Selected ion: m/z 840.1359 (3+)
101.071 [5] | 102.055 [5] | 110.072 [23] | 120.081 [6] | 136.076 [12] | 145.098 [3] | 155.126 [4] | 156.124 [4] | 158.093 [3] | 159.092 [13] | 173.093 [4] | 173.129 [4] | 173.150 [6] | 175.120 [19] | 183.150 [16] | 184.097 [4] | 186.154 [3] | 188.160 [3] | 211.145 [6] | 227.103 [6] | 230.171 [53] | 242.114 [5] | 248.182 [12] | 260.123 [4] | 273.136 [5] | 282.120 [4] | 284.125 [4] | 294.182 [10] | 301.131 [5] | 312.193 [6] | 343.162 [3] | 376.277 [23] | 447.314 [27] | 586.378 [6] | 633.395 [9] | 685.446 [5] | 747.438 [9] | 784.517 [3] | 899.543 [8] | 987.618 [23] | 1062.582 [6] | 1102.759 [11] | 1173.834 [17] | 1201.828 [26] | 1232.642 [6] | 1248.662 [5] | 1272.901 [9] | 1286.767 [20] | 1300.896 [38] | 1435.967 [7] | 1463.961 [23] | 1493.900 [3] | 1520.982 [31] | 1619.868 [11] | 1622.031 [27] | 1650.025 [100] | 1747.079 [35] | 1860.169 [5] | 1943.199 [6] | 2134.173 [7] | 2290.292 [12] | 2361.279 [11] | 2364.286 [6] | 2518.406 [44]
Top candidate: LDK[+229.1629]VVDSMDALDK[+229.1629]VVQER [probable]
Elemental formula: C103[13C]8H190N26[15N]2O35S; Monoisotopic mass: 2517.3878 Da; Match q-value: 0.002; Protein: Large ribosomal subunit protein uL29m (MRPL47, Q9HD33); Protein's organism: Homo sapiens; Observed mass: 2517.386 Da; Order taken from the database: L1-D2, S7-D9, A10-D12, K13-E17
What each peak is:
- 175.120: y1
- 987.618: y6
- 1286.767: y9
- 1619.868: y12
- 2290.292: y16
- 586.378: b3
- 685.446: b4
- 784.517: b5
- 899.543: b6
- 1232.642: b9
- 158.093: y1-NH3
- 2518.406: precursor
- 101.071: immonium Q
- 102.055: immonium E
- 230.171: intact tag

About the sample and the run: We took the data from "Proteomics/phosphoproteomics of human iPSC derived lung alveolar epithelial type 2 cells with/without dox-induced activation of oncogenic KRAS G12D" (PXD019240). Sampled organism(s): Homo sapiens. Recorded for this sample: strain: iPSC line with NKX2-1 GFP and SFTPC tdTomato reporters; material: iPSC-derived alveolar epithelial type 2 cells; genotype: doxycycline-inducible KRAS G12D in AAVS1; extract: whole proteome; tmt mix: doxycycline vs vehicle. Protein cleavage by trypsin. MS used: Q Exactive HF-X. Where isotope peaks gave a fragment's charge, it was converted to its singly charged m/z.